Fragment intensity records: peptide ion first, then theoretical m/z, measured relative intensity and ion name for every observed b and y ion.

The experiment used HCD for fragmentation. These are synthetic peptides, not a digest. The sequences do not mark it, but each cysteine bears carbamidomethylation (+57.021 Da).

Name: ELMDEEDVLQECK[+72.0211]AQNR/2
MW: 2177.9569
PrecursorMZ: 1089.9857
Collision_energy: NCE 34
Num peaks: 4
175.119 999 y1
243.134 608 b2
417.220 350 y3
489.201 228 b4

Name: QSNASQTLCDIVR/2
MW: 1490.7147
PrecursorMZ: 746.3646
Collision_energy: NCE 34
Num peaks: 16
175.119 495 y1
216.098 235 b2
274.187 109 y2
330.141 105 b3
387.271 308 y3
401.178 69 b4
488.210 30 b5
502.298 151 y4
662.329 494 y5
775.413 476 y6
876.461 786 y7
1004.519 426 y8
1091.551 999 y9
1162.589 251 y10
1276.631 359 y11
1363.663 80 y12

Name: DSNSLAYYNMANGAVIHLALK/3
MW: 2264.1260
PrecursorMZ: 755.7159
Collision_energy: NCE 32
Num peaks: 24
147.113 859 y1
203.066 999 b2
260.197 342 y2
317.109 238 b3
331.234 679 y3
404.141 467 b4
432.787 47 y8^2+
444.318 243 y4
518.319 42 y10^2+
553.838 106 y11^2+
581.377 578 y5
588.262 272 b6
676.379 767 y13^2+
694.461 846 y6
757.911 246 y14^2+
793.529 432 y7
839.443 133 y15^2+
864.567 552 y8
921.588 843 y9
931.503 64 y17^2+
1035.631 490 y10
1106.668 557 y11
1237.708 257 y12
1351.751 223 y13

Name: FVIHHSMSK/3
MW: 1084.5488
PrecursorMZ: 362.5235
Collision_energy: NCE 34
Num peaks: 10
147.113 642 y1
234.145 677 y2
247.144 159 b2
295.142 143 y5^2+
363.671 919 y6^2+
365.185 302 y3
420.213 101 y7^2+
452.217 639 y4
589.276 999 y5
726.335 284 y6

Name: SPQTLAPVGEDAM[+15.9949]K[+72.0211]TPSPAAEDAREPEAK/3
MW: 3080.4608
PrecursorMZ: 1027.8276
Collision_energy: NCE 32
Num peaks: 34
147.113 27 y1
185.092 284 b2
218.150 190 y2
313.151 173 b3
400.717 40 y7^2+
414.198 999 b4
444.245 229 y4
527.282 416 b5
558.270 134 y10^2+
598.320 731 b6
642.315 249 y12^2+
729.389 60 y6
734.357 411 y14^2+
784.881 60 y15^2+
794.441 110 b8
800.426 170 y7
851.462 30 b9
884.939 123 y16^2+
915.453 170 y8
958.457 51 y17^2+
993.975 214 y18^2+
1044.496 163 y9
1051.489 101 y19^2+
1095.532 104 b11
1115.533 29 y10
1166.569 29 b12
1194.055 86 y22^2+
1242.582 970 y23^2+
1278.100 964 y24^2+
1283.623 143 y12
1334.642 404 y25^2+
1370.655 62 y13
1467.707 412 y14
1768.871 13 y16

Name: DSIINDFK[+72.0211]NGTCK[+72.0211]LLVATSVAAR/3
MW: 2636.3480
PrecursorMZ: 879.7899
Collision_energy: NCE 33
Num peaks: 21
175.119 230 y1
203.066 43 b2
246.156 35 y2
316.150 338 b3
317.193 69 y3
416.262 119 y4
429.234 66 b4
503.294 224 y5
543.277 35 b5
604.341 461 y6
658.304 80 b6
675.378 999 y7
774.447 917 y8
805.373 37 b7
887.531 693 y9
1000.615 283 y10
1005.489 66 b8
1119.532 39 b9
1176.553 32 b10
1200.731 95 y11
1277.601 63 b11

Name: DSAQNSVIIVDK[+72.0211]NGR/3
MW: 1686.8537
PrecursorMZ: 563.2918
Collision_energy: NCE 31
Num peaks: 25
175.119 473 y1
203.066 106 b2
232.140 104 y2
273.653 24 y4^2+
274.103 88 b3
331.167 24 y5^2+
346.183 145 y3
380.701 101 y6^2+
402.162 75 b4
437.243 44 y7^2+
516.205 70 b5
546.299 448 y4
603.237 228 b6
661.326 999 y5
671.846 66 b12^2+
728.868 5 b13^2+
760.395 940 y6
786.921 10 y14^2+
815.389 63 b8
873.479 649 y7
928.473 48 b9
986.563 261 y8
1085.631 3 y9
1172.663 14 y10
1286.706 16 y11

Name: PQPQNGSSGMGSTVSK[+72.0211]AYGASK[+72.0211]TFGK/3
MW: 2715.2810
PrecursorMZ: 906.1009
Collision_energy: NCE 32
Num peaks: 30
147.113 222 y1
204.134 449 y2
226.119 801 b2
323.171 7 b3
351.203 190 y3
434.232 24 y8^2+
451.230 63 b4
452.250 370 y4
515.764 90 y9^2+
622.294 47 b6
651.340 173 y11^2+
652.366 180 y5
694.856 173 y12^2+
739.398 415 y6
744.391 752 y13^2+
808.373 21 b16^2+
810.436 424 y7
853.380 23 b9
867.457 913 y8
989.452 10 b20^2+
1030.520 999 y9
1041.442 7 b11
1101.557 827 y10
1197.566 56 y23^2+
1285.595 42 b25^2+
1301.674 76 y11
1388.706 375 y12
1415.622 168 b15
1487.774 43 y13
1588.822 28 y14

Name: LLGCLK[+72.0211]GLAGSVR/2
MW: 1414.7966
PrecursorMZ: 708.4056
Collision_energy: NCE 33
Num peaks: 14
175.119 293 y1
227.175 272 b2
284.197 64 b3
418.241 176 y4
489.278 246 y5
557.312 51 b5
602.362 84 y6
659.383 999 y7
814.449 45 b7
859.500 646 y8
972.584 387 y9
1055.592 49 b10
1142.624 164 b11
1189.636 112 y11

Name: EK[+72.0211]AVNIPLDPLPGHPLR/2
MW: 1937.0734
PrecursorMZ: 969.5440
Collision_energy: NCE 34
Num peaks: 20
175.119 98 y1
288.203 36 y2
330.166 160 b2
385.256 72 y3
401.203 215 b3
469.271 14 b8^2+
500.271 56 b4
522.315 17 y4
606.348 16 y11^2+
614.314 59 b5
676.389 179 y6
727.398 72 b6
886.526 999 y8
1001.553 47 y9
1114.637 37 y10
1211.690 858 y11
1324.774 61 y12
1438.817 111 y13
1537.885 37 y14
1608.922 17 y15

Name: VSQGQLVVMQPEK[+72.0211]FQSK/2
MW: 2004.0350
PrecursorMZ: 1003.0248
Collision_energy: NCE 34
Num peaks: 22
147.113 59 y1
187.108 42 b2
234.145 111 y2
315.166 40 b3
362.203 109 y3
372.188 66 b4
500.246 85 b5
509.272 351 y4
613.330 149 b6
709.388 202 y5
712.399 94 b7
811.467 26 b8
838.430 43 y6
935.483 999 y7
942.508 11 b9
1063.542 84 y8
1194.582 326 y9
1293.651 404 y10
1392.719 226 y11
1505.803 78 y12
1633.862 18 y13
1690.883 22 y14